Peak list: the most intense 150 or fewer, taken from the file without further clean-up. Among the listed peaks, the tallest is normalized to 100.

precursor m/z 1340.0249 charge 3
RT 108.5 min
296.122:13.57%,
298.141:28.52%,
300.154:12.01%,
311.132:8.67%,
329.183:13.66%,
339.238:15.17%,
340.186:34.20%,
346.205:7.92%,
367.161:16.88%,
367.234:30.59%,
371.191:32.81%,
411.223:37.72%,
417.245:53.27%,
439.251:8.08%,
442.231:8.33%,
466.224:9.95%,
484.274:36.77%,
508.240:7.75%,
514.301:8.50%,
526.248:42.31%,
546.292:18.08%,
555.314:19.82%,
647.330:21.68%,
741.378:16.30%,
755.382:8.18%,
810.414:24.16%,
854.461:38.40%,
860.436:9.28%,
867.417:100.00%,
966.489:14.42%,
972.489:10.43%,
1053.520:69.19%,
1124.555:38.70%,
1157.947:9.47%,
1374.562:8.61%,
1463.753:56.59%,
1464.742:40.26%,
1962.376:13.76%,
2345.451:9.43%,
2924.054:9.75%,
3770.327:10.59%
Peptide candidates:
  IAAEVIAGEPAEIDYLGIPAVVFSEPELASVGYTEAQAK | 0.90
PTMs: none
Theoretical neutral mass: 4017.0510 Da
Mass error: +0.5 ppm
Intensity explained: 71%
Source protein: Dihydrolipoyl dehydrogenase (lpdA, A0A0B6AH20)
Location: 332-370
Taxon: Priestia megaterium
Annotated peaks: 298.14 -> EPA internal | 300.15 -> AEV internal | 329.18 -> y3-NH3 | 340.19 -> PEL internal | 346.21 -> y3 | 367.23 -> PAVV internal | 371.19 -> AAEV internal | 411.22 -> PAEI internal | 417.25 -> y4 | 484.27 -> b5 | 514.30 -> PAVVF internal | 526.25 -> PAEID internal | 546.29 -> y5 | 647.33 -> y6 | 854.46 -> b9 | 867.42 -> y8 | 966.49 -> y9 | 1053.52 -> y10 | 1124.56 -> y11 | 1463.75 -> y14

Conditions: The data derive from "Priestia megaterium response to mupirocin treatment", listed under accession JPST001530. Sample: Priestia megaterium NBRC 15308 = ATCC 14581. Experimental condition: strain: NBRC 15308 (ATCC 14581). Protein digestion was performed with trypsin. Spectra from Q Exactive.